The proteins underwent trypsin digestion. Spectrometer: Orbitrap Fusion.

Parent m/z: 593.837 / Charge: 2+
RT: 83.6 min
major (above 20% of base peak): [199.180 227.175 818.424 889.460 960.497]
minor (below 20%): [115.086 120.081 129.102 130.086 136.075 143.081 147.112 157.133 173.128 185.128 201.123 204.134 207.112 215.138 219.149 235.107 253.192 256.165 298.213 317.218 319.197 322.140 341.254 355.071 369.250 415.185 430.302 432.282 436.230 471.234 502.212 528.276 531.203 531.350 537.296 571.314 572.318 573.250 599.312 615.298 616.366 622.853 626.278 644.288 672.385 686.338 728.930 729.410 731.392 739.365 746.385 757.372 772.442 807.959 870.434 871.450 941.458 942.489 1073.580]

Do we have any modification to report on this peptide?
No reportable modification.

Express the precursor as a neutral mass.
1185.659 Da [(m/z − 1.00728) × 2].

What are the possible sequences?
ILAASDGELLGK (near certain)

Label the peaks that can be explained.
147.112: y1
204.134: y2
317.218: y3
430.302: y4
616.366: y6
731.392: y7
818.424: y8
889.460: y9
960.497: y10
1073.580: y11
537.296: y11 2+
227.175: b2
298.213: b3
369.250: b4
571.314: b6
757.372: b8
129.102: y1-H2O
130.086: y1-NH3
871.450: y9-H2O
436.230: y9-H2O 2+
942.489: y10-H2O
739.365: b8-H2O
199.180: a2
341.254: a4
115.086: internal-AA-CO
143.081: internal-AA
157.133: internal-LA-CO
185.128: internal-LA
256.165: internal-LAA
415.185: internal-DGEL
Looks chimeric with: RLEEAFENQEVLTAK [z=3] - y3 319.197, y4 432.282, b4 528.276, y5 531.350, b5 599.312, b6 746.385